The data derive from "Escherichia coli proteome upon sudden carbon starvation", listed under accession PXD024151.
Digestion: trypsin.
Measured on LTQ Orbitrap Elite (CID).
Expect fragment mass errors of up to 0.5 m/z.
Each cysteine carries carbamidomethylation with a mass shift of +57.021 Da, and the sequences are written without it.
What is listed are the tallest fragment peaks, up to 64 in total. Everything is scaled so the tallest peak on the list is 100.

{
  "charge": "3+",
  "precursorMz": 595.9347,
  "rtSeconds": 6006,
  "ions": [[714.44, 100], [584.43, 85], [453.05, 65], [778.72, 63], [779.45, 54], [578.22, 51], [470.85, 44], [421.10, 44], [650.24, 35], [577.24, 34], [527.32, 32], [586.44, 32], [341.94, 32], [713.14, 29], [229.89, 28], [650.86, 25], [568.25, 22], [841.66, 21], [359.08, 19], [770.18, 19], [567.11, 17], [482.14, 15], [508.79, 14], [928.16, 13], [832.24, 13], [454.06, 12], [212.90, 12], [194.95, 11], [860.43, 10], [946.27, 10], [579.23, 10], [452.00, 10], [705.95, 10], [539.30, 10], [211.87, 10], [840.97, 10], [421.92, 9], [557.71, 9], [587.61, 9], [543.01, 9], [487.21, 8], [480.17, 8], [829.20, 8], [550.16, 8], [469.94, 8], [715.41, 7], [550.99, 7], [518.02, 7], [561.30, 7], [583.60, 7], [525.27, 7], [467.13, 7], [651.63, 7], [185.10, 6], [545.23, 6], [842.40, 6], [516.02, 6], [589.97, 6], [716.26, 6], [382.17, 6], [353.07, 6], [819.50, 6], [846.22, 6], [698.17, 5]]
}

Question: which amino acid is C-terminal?
Arginine, symbol R.

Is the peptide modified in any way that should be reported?
None to report.

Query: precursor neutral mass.
First m/z − 1.00728, then × 3: 1784.782 Da.

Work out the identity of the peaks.
212.90: b2-NH3 | 229.89: b2 | 359.08: b3 | 421.10: y6^2+ | 453.05: y3 | 454.06: y3 isotope | 470.85: y7^2+ | 487.21: b4 | 527.32: y8^2+ | 557.71: y13^3+ | 567.11: y4-NH3 | 589.97: parent-H2O^3+ | 650.24: y10^2+ | 713.14: y5 | 714.44: y11^2+ | 778.72: y12^2+ | 829.20: b7-NH3 | 846.22: b7

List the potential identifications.
DNEQDMIVKEMYDR
Match confidence: 99%

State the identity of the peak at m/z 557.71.
m/z 557.71 is y13^3+: the last 13 residues (NEQDMIVKEMYDR), charge 3+.

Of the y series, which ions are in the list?
y3, y5, y6, y7, y8, y10, y11, y12 and y13.

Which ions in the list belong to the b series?
b2, b3, b4 and b7.

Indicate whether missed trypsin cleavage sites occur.
1, C-terminal to K9.